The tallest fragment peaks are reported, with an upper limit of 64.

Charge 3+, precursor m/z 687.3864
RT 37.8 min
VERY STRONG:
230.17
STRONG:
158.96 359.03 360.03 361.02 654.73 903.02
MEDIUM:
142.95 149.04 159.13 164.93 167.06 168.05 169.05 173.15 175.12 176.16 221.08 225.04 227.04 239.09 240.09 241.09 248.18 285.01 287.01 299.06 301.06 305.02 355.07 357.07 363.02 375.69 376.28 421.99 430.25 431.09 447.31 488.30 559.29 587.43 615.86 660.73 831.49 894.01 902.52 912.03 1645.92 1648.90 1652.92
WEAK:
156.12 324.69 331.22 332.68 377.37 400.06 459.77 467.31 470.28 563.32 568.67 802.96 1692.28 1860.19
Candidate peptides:
- [TMT6plex]-K[TMT6plex]EDS[Phospho]EK[TMT6plex]EAK[TMT6plex] [very likely]
Modified residues: a TMT 6/10/11-plex tag on the N-terminus, a TMT 6/10/11-plex tag on K1, phosphorylation on S4, a TMT 6/10/11-plex tag on K6 and a TMT 6/10/11-plex tag on K9
Molecular formula: C75[13C]16H155N16[15N]4O30P
Theoretical neutral mass: 2059.1374 Da
Share of listed intensity explained: 23%
Bonds covered: 5 of 8
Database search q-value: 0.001
Precursor neutral mass: 2059.137 Da
Residues the ladder does not order: E2-D3, S4-E5, K6-E7
Ion assignments:
230.17,tag ion
376.28,y1
447.31,y2
467.31,y4(2+)
587.43,b1
654.73,parent-98(3+)
831.49,b3

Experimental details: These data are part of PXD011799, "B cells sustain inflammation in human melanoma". Species of origin: Homo sapiens. Recorded for this sample: material: EBV-immortalized B cells (peripheral blood and tumor-associated); extract: TiO2 phosphopeptide enrichment; fraction: 9. Digest: trypsin. Data were collected with HCD fragmentation on Orbitrap Fusion Lumos.